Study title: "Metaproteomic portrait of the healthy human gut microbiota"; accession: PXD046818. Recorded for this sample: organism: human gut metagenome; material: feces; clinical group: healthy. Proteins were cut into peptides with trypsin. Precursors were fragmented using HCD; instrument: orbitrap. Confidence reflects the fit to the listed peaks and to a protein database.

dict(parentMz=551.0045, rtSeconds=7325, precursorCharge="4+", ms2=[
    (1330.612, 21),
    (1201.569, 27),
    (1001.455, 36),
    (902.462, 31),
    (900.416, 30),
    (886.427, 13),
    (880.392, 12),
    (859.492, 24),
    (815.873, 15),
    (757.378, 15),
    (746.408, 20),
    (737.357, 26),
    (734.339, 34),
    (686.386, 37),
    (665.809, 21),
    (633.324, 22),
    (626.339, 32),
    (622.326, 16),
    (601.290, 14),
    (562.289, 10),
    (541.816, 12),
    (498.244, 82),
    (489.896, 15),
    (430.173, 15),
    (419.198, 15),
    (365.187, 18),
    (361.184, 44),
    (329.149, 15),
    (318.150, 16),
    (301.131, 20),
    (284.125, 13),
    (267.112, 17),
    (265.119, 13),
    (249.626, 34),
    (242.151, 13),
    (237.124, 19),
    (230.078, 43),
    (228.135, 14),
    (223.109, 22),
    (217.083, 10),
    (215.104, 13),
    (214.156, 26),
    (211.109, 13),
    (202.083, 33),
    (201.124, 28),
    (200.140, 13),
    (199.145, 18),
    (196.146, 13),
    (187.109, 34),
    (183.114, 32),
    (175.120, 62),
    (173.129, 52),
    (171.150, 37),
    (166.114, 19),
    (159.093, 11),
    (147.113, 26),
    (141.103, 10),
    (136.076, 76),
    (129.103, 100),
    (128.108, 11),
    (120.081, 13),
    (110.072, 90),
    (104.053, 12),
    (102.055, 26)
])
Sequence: LNDVEYHESIDEMKHADR - 99%
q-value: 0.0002
Stretches of unproven order: L1-N2, D3-V4, S9-I10, A16-D17
Annotation: y1 (175.120); y3 (361.184); y4 (498.244); y4++ (249.626); y5 (626.339); y6 (757.378); y7 (886.427); y8 (1001.455); y10 (1201.569); y10++ (601.290); y11 (1330.612); y11++ (665.809); y12+++ (489.896); y13++ (815.873); y14++ (880.392); b2 (228.135); b6 (734.339); b2-NH3 (211.109); a2 (200.140); SI-CO internal (173.129); SI-H2O internal (183.114); DV-CO internal (187.109); SI internal (201.124); ND-CO internal (202.083); DV internal (215.104); ES internal (217.083); ND internal (230.078); HE internal (267.112); YH internal (301.131); NDV internal (329.149); EYH internal (430.173); immonium E (102.055); immonium M (104.053); immonium H (110.072); immonium Y (136.076)